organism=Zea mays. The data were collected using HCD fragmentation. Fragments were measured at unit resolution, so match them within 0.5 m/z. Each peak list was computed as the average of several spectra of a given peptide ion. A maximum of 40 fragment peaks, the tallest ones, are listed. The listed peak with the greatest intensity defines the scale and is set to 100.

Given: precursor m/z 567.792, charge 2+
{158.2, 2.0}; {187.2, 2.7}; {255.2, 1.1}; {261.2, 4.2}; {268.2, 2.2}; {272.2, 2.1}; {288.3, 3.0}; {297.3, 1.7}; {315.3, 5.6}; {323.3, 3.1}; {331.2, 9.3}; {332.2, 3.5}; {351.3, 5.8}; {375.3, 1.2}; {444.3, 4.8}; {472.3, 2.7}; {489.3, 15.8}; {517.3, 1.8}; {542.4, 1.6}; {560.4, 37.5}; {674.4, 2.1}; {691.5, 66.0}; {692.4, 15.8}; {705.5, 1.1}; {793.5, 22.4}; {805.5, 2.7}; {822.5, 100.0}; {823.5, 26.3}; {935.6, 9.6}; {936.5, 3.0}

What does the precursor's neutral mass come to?
Take the m/z, subtract 1.00728, multiply what remains by 2, and you get 1133.569 Da.

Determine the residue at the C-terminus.
Arginine, i.e. R.

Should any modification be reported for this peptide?
No, there is none to report.

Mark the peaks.
m/z 822.5: y7
m/z 691.5: y6
m/z 560.4: y5
m/z 823.5: y7 isotope
m/z 489.3: y4
m/z 692.4: y6 isotope
m/z 935.6: y8
m/z 444.3: b5
m/z 288.3: y2
m/z 936.5: y8 isotope
m/z 472.3: y4-NH3
m/z 805.5: y7-NH3
m/z 674.4: y6-NH3
m/z 158.2: y1-NH3
m/z 542.4: y5-H2O

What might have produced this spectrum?
AGAIMMASNIR
Confidence: 0.99
Next best: none

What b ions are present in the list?
b5.

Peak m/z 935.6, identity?
The ion y8 accounts for m/z 935.6: the last 8 residues (IMMASNIR), charge 1+.

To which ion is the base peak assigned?
The signal at m/z 822.5 is annotated y7: the last 7 residues (MMASNIR), charge 1+.

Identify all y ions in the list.
y2, y4, y5, y6, y7 and y8.